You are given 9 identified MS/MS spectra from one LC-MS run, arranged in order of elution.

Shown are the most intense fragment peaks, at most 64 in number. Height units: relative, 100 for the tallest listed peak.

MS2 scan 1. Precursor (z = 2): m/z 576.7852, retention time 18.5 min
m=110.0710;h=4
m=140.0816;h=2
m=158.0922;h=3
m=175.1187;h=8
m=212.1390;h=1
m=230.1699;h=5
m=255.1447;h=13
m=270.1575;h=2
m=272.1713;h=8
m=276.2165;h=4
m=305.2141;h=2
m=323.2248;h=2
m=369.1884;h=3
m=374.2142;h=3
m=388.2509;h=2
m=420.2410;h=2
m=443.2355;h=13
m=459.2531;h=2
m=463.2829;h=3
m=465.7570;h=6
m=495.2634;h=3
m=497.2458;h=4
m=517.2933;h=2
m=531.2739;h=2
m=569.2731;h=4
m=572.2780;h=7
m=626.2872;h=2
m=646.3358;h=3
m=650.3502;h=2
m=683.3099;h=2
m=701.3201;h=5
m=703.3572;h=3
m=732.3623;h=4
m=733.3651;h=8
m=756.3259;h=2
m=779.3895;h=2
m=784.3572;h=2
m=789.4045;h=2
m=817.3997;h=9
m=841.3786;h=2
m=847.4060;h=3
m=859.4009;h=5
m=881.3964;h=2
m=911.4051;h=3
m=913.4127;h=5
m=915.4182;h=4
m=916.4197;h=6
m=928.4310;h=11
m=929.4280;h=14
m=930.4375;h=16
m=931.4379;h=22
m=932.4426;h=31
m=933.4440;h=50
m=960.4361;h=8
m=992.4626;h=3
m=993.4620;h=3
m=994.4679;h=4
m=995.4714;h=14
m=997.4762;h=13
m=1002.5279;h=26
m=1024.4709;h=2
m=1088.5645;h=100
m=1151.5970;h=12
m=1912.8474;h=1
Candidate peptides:
- (+304.21)-M(+15.99)EEGNPR - 90%
Chemical formula: C40[13C]7H78N12[15N]2O17S
Explained intensity: 18%
Species: Mus musculus
Fragment annotation:
- 158.0922: y1-NH3
- 175.1187: y1
- 255.1447: y2-NH3
- 272.1713: y2
- 305.2141: whole tag
- 369.1884: y3-NH3
- 443.2355: y4
- 517.2933: b2-CH4SO
- 572.2780: y5
- 646.3358: b3-CH4SO
- 683.3099: y6-H2O
- 701.3201: y6
- 703.3572: b4-CH4SO
- 817.3997: b5-CH4SO
- 881.3964: b5
- 960.4361: b6-H2O

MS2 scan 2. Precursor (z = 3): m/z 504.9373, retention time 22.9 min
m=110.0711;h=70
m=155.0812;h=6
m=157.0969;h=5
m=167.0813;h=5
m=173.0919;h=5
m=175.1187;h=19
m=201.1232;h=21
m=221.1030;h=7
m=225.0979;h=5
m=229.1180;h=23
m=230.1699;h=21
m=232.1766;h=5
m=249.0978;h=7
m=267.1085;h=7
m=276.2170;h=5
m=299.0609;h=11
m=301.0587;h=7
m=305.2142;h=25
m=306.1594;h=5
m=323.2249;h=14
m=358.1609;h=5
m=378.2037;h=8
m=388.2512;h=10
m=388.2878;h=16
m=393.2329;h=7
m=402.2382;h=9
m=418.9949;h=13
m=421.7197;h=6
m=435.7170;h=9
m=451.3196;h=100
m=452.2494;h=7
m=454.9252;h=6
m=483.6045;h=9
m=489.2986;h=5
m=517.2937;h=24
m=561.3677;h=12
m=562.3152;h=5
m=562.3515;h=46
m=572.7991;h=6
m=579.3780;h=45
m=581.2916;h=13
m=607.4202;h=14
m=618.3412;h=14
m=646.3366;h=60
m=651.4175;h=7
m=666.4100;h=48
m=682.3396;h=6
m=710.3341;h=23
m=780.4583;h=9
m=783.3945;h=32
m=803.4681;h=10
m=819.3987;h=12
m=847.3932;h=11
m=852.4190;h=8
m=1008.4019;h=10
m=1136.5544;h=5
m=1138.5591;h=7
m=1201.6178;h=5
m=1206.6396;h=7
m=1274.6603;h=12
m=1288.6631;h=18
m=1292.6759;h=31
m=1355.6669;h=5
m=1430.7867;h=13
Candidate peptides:
- (+304.21)-M(+15.99)EEHSQK(+304.21) - 99%
Chemical formula: C51[13C]14H107N13[15N]4O21S
Explained intensity: 57%
Species: Mus musculus
Fragment annotation:
- 110.0711: Imm-H
- 305.2142: whole tag
- 393.2329: y4-H2O²⁺
- 402.2382: y4²⁺
- 451.3196: y1
- 452.2494: b1
- 483.6045: precursor-CH4SO³⁺
- 517.2937: b2-CH4SO
- 561.3677: y2-H2O
- 562.3515: y2-NH3
- 579.3780: y2
- 581.2916: b2
- 646.3366: b3-CH4SO
- 666.4100: y3
- 682.3396: a3
- 710.3341: b3
- 783.3945: b4-CH4SO
- 803.4681: y4
- 819.3987: a4
- 847.3932: b4

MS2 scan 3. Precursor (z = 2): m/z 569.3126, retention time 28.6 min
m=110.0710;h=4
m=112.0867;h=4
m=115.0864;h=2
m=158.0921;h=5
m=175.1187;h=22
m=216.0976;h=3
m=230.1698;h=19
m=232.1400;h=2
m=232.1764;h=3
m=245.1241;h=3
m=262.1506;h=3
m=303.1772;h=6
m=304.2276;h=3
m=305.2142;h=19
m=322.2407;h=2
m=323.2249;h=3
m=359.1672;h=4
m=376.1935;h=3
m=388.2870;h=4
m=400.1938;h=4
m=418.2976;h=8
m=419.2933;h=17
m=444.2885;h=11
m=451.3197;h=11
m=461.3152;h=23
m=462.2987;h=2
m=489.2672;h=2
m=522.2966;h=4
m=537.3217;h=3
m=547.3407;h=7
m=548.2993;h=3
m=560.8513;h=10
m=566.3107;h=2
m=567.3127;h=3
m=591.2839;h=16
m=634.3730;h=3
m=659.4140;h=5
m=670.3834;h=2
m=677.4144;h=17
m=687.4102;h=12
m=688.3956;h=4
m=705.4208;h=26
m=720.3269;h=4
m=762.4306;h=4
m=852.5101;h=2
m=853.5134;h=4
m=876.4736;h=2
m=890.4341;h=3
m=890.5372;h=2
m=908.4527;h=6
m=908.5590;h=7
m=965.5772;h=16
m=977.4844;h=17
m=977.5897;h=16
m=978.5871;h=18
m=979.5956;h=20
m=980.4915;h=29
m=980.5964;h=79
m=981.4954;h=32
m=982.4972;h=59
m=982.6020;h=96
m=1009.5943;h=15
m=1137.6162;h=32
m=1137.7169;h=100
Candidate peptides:
- (+304.21)-IESQNSR - 90%
Chemical formula: C40[13C]7H81N13[15N]2O17
Explained intensity: 16%
Species: Mus musculus
Fragment annotation:
- 112.0867: Imm-R-NH3
- 158.0921: y1-NH3
- 175.1187: y1
- 245.1241: y2-NH3
- 262.1506: y2
- 305.2142: whole tag
- 359.1672: y3-NH3
- 376.1935: y3
- 418.2976: b1
- 547.3407: b2
- 591.2839: y5
- 634.3730: b3
- 720.3269: y6
- 762.4306: b4
- 876.4736: b5
- 1137.6162: precursor

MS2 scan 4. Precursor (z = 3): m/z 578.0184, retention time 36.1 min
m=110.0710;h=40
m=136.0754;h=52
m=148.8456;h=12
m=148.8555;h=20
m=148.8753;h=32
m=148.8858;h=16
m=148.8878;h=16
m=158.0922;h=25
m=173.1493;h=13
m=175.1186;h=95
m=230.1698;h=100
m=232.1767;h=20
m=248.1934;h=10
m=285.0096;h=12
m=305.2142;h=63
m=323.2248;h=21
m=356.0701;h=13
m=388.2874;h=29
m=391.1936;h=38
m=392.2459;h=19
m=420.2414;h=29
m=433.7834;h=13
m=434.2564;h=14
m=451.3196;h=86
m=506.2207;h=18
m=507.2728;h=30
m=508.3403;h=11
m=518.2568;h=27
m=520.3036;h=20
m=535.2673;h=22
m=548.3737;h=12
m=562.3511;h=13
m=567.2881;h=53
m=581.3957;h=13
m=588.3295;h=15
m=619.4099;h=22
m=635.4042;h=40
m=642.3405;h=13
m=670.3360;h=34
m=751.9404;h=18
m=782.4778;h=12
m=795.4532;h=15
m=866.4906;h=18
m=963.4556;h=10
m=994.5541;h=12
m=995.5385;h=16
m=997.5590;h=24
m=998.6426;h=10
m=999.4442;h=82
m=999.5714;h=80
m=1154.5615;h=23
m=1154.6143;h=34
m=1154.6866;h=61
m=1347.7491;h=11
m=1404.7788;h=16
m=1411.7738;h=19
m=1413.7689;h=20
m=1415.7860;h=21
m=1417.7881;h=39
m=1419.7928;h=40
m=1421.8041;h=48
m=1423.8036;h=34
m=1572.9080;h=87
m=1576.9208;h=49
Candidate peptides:
- (+304.21)-K(+304.21)EASEQK(+304.21) - 90%
Chemical formula: C57[13C]21H133N13[15N]6O23
Explained intensity: 12%
Species: Mus musculus
Fragment annotation:
- 305.2142: whole tag
- 433.7834: b2²⁺
- 451.3196: y1
- 562.3511: y2-NH3
- 795.4532: y4
- 866.4906: y5
- 995.5385: y6

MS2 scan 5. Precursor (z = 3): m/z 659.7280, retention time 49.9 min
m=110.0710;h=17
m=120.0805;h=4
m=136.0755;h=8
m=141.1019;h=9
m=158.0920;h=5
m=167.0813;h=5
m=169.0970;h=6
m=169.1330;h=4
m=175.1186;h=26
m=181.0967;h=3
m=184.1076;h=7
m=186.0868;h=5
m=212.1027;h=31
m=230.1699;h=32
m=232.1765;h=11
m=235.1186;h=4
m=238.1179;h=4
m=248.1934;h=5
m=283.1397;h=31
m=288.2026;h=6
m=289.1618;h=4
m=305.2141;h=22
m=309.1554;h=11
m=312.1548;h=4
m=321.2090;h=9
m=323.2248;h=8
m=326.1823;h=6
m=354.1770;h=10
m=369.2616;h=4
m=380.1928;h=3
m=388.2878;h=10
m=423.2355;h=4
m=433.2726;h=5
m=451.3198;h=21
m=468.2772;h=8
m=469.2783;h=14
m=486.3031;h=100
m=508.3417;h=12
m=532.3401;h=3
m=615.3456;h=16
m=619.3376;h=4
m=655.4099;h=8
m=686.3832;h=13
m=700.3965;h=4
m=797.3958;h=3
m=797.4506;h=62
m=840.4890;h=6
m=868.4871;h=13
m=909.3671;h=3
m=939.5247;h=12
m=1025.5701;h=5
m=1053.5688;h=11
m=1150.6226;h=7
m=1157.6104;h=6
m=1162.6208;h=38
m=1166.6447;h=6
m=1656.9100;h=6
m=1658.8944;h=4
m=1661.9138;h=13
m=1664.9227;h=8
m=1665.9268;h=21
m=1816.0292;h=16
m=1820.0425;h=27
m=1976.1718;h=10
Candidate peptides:
- (+304.21)-K(+304.21)QSGGAGQFGK(+304.21) - 90%
Chemical formula: C69[13C]21H148N18[15N]6O24
Explained intensity: 10%
Species: Mus musculus
Fragment annotation:
- 120.0805: Imm-F
- 305.2141: whole tag
- 369.2616: b1²⁺
- 451.3198: y1
- 508.3417: y2
- 655.4099: y3
- 840.4890: y5
- 1025.5701: y8

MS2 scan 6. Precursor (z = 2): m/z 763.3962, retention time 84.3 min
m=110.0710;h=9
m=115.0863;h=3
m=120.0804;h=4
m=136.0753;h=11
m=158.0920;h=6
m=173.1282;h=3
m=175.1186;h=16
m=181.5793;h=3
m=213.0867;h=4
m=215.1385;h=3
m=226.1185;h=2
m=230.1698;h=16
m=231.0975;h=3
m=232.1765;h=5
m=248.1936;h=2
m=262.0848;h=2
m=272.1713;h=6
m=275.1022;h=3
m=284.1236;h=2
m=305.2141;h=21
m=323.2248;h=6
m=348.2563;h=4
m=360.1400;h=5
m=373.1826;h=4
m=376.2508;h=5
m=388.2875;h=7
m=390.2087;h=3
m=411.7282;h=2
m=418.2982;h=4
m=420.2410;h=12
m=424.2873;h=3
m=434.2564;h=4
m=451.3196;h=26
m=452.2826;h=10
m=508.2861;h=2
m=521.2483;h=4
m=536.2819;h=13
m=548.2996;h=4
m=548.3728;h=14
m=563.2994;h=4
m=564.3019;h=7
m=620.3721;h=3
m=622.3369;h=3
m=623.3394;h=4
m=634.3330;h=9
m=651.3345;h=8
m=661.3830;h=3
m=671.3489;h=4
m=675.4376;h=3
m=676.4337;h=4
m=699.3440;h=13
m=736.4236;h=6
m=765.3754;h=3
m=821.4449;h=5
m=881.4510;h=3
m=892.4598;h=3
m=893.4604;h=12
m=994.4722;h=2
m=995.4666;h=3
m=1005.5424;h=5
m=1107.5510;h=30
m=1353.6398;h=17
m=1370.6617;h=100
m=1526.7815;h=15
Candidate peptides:
- (+304.21)-DITEEIMSGAR - 90%
Chemical formula: C57[13C]7H109N15[15N]2O23S
Explained intensity: 16%
Species: Mus musculus
Fragment annotation:
- 158.0920: y1-NH3
- 175.1186: y1
- 305.2141: whole tag
- 373.1826: y4-NH3
- 390.2087: y4
- 420.2410: b1
- 521.2483: y5
- 634.3330: y6
- 892.4598: b5
- 1005.5424: b6

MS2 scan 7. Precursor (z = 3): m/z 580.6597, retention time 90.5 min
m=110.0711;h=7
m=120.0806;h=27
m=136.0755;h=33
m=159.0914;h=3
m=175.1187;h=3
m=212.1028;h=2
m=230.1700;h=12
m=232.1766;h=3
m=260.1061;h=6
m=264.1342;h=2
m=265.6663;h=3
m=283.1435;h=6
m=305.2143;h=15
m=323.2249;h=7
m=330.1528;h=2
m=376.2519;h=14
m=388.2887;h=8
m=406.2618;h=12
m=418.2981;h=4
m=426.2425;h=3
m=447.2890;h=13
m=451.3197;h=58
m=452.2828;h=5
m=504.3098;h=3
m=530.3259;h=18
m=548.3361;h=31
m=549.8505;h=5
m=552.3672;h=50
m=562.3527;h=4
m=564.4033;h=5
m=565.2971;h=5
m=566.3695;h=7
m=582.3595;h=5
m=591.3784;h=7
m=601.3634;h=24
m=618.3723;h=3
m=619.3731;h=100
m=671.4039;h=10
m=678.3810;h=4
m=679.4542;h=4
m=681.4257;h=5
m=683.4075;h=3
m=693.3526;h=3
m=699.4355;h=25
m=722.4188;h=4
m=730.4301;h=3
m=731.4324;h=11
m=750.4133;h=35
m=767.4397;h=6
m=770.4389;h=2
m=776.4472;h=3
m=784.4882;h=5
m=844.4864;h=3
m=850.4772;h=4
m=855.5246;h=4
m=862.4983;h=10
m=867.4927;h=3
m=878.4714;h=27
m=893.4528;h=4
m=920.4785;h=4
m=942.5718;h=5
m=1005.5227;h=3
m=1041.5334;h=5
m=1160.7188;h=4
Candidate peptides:
- (+304.21)-AATAMQYFTK(+304.21) - 99%
Chemical formula: C67[13C]14H128N14[15N]4O21S
Explained intensity: 72%
Species: Mus musculus
Fragment annotation:
- 120.0806: Imm-F
- 136.0755: Imm-Y
- 260.1061: internal-MQ
- 305.2143: whole tag
- 376.2519: b1
- 447.2890: b2
- 451.3197: y1
- 530.3259: b3-H2O
- 548.3361: b3
- 552.3672: y2
- 591.3784: a4
- 601.3634: b4-H2O
- 619.3731: b4
- 681.4257: y3-H2O
- 699.4355: y3
- 722.4188: a5
- 750.4133: b5
- 844.4864: y4-H2O
- 850.4772: a6
- 862.4983: y4
- 878.4714: b6
- 1041.5334: b7

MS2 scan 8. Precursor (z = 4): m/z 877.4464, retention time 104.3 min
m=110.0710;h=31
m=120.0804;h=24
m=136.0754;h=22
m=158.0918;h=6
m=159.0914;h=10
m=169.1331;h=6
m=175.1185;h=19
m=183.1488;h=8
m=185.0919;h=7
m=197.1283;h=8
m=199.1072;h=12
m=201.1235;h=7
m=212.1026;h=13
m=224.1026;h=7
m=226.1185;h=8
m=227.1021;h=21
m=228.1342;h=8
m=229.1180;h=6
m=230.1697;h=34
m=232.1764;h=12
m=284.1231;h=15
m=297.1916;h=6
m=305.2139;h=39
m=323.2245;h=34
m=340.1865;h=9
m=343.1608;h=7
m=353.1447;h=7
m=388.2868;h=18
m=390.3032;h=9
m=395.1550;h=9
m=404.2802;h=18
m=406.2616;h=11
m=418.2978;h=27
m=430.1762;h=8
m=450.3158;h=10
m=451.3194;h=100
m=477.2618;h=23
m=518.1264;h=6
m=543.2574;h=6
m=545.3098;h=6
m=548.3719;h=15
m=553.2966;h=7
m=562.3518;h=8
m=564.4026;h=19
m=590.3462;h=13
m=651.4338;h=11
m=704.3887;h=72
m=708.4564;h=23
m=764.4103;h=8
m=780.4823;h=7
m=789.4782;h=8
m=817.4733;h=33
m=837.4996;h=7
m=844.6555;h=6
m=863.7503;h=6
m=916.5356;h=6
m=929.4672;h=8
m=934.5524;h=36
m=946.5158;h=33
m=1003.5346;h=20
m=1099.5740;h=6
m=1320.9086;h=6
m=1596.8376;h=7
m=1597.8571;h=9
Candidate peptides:
- (+304.21)-GDINIEGPSMNIEGPELNVEC(+57.02)PEGSLK(+304.21) - 90%
Chemical formula: C137[13C]14H246N34[15N]4O52S2
Explained intensity: 56%
Species: Mus musculus
Fragment annotation:
- 185.0919: internal-PS
- 199.1072: internal-PE-CO
- 201.1235: internal-SL
- 227.1021: internal-PE
- 228.1342: internal-IN
- 229.1180: internal-DI
- 284.1231: internal-EGP
- 305.2139: whole tag
- 340.1865: internal-PEL
- 343.1608: internal-DIN
- 430.1762: internal-PSMN
- 451.3194: y1
- 477.2618: b2
- 543.2574: internal-PSMNI
- 553.2966: internal-PELNV
- 562.3518: a3
- 564.4026: y2
- 590.3462: b3
- 651.4338: y3
- 704.3887: b4
- 708.4564: y4
- 789.4782: a5
- 817.4733: b5
- 837.4996: y5
- 916.5356: y6-H2O
- 934.5524: y6
- 946.5158: b6
- 1003.5346: b7

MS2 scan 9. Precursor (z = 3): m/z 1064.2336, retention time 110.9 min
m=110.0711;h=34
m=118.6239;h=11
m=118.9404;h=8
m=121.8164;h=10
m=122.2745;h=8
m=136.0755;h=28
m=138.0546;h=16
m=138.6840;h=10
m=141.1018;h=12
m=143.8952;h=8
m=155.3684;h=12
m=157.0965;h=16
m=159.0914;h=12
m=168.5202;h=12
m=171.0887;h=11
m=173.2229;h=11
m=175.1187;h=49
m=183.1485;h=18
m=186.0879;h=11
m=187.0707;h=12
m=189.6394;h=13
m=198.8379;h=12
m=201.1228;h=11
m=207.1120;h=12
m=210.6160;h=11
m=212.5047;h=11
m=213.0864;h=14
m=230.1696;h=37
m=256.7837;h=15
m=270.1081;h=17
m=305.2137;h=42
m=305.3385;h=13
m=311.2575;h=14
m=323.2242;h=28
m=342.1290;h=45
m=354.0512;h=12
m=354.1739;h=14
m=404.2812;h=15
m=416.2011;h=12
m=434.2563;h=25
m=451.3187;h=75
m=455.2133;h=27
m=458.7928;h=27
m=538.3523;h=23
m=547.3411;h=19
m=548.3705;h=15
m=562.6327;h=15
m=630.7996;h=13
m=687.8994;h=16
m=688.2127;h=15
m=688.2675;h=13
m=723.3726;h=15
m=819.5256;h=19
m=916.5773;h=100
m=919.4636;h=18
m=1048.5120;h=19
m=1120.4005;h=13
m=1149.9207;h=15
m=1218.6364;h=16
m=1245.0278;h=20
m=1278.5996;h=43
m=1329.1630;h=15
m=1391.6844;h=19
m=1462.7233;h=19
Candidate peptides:
- (+304.21)-ELGEGEETELASPEDLLSAPPALSK(+304.21) - 90%
Chemical formula: C127[13C]14H230N28[15N]4O50
Explained intensity: 41%
Species: Mus musculus
Fragment annotation:
- 305.2137: whole tag
- 342.1290: internal-PED
- 434.2563: b1
- 451.3187: y1
- 455.2133: internal-PEDL
- 458.7928: y6²⁺
- 538.3523: y2
- 547.3411: b2
- 819.5256: y5
- 916.5773: y6
- 919.4636: b6
- 1048.5120: b7
- 1278.5996: b9
- 1391.6844: b10
- 1462.7233: b11

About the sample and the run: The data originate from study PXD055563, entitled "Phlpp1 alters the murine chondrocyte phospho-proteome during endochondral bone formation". Species of origin: Mus musculus. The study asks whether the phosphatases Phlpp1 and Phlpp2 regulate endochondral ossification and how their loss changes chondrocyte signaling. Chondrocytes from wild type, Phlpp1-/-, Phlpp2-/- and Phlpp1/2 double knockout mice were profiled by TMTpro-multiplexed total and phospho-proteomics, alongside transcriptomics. The sample: material: chondrocytes; extract: total protein (unenriched); fraction: 06. Cleaved with trypsin. For these measurements the instrument was Orbitrap Fusion Lumos.